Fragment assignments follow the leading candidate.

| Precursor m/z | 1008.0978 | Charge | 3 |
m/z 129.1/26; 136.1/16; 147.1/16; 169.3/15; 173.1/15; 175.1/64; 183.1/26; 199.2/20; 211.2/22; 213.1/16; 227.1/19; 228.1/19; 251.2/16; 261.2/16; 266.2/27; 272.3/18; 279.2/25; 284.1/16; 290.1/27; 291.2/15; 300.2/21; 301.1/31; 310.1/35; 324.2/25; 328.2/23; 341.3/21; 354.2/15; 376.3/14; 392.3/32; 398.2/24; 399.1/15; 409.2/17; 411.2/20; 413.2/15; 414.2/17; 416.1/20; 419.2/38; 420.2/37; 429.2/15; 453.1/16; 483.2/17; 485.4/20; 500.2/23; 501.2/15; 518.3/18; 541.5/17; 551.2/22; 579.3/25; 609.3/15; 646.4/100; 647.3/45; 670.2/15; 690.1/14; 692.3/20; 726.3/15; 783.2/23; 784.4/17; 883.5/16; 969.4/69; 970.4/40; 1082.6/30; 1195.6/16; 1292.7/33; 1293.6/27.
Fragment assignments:
175.1,y1 +R
419.2,y3 +ED
518.3,y4 +V
646.4,y5 +Q
783.2,y6 +H
392.3,y6²⁺
969.4,y8 +GE
1082.6,y9 +I
1195.6,y10 +L
1292.7,y11 +P
173.1,b2 +DG
301.1,b3 +K
416.1,b4 +D
579.3,b5 +Y
692.3,b6 +I
500.2,y4-H2O
284.1,b3-NH3
398.2,b4-H2O
551.2,a5
290.1,y2 or b5²⁺
136.1,immonium Y
647.3,y5+i
970.4,y8+i
1293.6,y11+i
Putative IDs:
* DGKDYIFEVM(ox)DCS(ph)MPLIGEHQVEDR (uncertain)
* DGKDYIFEVMDCS(ph)M(ox)PLIGEHQVEDR (outside chance)
Localization is not certain.
Observed mass: 3021.272 Da

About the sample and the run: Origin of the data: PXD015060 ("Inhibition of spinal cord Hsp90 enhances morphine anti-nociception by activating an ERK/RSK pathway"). Organism(s): Mus musculus. The sample: material: spinal cord lysate; extract: SDS-PAGE gel slice, in-gel trypsin digest. Tandem mass spectra were obtained on Orbitrap Fusion Lumos. Fragment tolerance: 0.5 m/z.